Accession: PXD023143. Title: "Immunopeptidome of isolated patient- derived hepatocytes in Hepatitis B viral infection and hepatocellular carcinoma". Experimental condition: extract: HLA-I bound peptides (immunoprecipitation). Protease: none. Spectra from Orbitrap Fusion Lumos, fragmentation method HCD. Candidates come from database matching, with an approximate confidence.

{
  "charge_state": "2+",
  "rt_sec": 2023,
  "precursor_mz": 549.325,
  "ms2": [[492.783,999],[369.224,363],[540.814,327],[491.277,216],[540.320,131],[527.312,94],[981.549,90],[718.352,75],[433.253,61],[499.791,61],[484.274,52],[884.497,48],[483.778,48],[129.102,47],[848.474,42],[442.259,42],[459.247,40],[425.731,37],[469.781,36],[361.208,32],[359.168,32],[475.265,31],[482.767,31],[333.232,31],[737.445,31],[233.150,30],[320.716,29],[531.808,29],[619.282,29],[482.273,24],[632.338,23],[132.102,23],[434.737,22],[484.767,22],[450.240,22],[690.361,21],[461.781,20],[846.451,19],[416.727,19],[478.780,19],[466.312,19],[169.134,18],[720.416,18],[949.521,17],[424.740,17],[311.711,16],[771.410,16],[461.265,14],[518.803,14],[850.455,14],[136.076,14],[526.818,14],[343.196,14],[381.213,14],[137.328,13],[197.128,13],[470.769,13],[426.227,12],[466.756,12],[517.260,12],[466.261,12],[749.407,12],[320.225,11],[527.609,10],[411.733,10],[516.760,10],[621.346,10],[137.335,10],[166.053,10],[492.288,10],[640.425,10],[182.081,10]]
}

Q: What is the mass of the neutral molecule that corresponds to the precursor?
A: Result 1096.635 Da; calc: (m/z − 1.00728) × 2.

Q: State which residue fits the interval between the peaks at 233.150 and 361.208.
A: Observed difference: 128.058. Matching residue: glutamine (Q). Residue mass: 128.059.

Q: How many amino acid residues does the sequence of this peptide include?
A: Peptide length = 9 residues.

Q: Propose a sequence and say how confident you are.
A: VPLRRDQTI
Est. probability: 0.99
Other candidates: none

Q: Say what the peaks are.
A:
132.102,y1
169.134,a2
197.128,b2
233.150,y2
311.711,b5^2
343.196,y3-H2O
361.208,y3
369.224,b6^2
424.740,b7-NH3^2
433.253,b7^2
442.259,y7-H2O^2
466.312,b4
475.265,b8-NH3^2
483.778,b8^2
491.277,y8-NH3^2
499.791,y8^2
540.320,prec-H2O^2
540.814,prec-NH3^2
632.338,y5
720.416,b6-NH3
737.445,b6
771.410,y6-NH3
848.474,b7-NH3
884.497,y7-NH3
949.521,b8-NH3
981.549,y8-NH3

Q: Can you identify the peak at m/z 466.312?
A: Ion b4 is the peak at m/z 466.312: the first 4 residues (VPLR), charge 1+.

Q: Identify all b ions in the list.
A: b2, b4, b5, b6, b7 and b8.

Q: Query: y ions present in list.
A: y1, y2, y3, y5 and y8.